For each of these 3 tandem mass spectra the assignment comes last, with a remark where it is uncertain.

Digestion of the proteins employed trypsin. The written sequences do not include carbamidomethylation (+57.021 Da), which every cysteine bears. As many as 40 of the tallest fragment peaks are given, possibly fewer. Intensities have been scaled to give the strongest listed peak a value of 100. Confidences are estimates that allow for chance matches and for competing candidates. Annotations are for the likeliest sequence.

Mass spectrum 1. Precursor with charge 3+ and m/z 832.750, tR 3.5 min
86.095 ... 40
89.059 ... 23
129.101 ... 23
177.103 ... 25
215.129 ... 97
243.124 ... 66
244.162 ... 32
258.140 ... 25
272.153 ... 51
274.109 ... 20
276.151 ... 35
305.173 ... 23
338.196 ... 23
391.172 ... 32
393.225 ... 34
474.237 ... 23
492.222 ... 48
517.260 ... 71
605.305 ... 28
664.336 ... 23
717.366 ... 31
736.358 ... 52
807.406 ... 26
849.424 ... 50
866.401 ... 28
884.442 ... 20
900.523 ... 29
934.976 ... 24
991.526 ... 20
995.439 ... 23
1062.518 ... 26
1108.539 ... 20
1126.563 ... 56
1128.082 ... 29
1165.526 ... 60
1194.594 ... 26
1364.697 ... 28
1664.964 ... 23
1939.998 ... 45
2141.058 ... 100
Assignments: [(2141.058, "y19"), (1126.563, "y9"), (736.358, "y6"), (849.424, "y7"), (492.222, "y4"), (1939.998, "y17"), (86.095, "immonium L/I"), (276.151, "y2"), (605.305, "y5"), (1062.518, "y19-NH3++"), (934.976, "y16++"), (1108.539, "y9-H2O")]
ID: ELISNASDALDKLNYLMLTDEK, 90%
Observed mass: 2495.228 Da

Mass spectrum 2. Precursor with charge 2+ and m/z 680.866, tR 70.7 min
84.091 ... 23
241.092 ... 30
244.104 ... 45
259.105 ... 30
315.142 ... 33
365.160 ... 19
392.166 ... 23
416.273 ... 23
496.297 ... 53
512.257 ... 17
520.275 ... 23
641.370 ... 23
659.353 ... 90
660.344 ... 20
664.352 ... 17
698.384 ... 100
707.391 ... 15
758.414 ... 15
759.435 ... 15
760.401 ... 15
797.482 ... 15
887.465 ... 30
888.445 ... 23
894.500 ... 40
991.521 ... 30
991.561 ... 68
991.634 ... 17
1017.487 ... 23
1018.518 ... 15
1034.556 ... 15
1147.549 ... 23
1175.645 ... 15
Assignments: [(698.384, "y7"), (991.561, "y10"), (496.297, "y10++"), (894.500, "y9"), (641.370, "y6"), (888.445, "b10"), (1175.645, "y12")]
ID: ANPSPPVGPALGQR, 90%
Observed mass: 1359.717 Da

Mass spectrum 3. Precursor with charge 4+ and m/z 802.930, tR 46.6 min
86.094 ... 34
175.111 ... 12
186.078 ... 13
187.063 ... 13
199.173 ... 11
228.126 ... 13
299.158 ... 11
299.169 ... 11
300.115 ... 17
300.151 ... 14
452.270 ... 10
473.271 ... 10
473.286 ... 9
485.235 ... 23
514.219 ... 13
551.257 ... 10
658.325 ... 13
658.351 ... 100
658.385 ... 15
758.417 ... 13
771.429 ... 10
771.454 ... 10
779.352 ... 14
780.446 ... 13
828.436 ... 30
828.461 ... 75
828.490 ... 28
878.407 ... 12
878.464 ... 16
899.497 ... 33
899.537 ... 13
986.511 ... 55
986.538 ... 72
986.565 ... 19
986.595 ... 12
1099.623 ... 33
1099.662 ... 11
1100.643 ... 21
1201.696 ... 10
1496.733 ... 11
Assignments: no ion series assigned
ID: unassigned
Observed mass: 3207.691 Da